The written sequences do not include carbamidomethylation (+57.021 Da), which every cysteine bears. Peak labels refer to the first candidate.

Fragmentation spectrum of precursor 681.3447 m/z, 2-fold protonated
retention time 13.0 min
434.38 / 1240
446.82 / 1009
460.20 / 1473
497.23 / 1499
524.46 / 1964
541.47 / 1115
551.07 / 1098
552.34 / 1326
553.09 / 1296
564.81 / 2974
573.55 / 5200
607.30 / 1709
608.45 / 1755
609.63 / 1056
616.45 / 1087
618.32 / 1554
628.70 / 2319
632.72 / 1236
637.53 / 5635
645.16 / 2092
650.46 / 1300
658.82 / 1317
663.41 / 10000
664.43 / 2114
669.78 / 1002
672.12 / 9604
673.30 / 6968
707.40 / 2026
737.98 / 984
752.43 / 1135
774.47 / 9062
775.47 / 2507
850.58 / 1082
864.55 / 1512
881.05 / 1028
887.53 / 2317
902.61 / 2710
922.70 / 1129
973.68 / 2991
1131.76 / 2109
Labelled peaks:
524.46	y4
637.53	y5
774.47	y6
902.61	y7
573.55	y9^2+
460.20	b4
707.40	b6-H2O
672.12	parent-H2O^2+
775.47	y6 M+1
Proposed peptide: SENEKHLYVSR 0.99
Formula: C58H92N18O20 | Precursor mass error: +1.0 ppm | Share of listed intensity explained: 40% | Bonds covered: 5 of 10 | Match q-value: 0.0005 | Protein's organism: Staphylococcus aureus | Observed mass: 1360.675 Da | Stretches of unproven order: S1-E2, N3-E4, Y8-R11

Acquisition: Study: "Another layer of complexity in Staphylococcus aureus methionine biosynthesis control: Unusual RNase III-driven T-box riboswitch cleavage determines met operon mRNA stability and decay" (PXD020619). Sample: Staphylococcus aureus subsp. aureus str. Newman. Conditions of this sample: strain: Newman; material: cells; medium: chemically defined medium without methionine; treatment: methionine addition after methionine deprivation; dose: 10 mM methionine; time: 60 min after methionine addition; method: Orbitrap Elite, label-free. Protein digestion was performed with trypsin. Which fragmentation method? CID. MS2 resolution: low (0.5 m/z tolerance).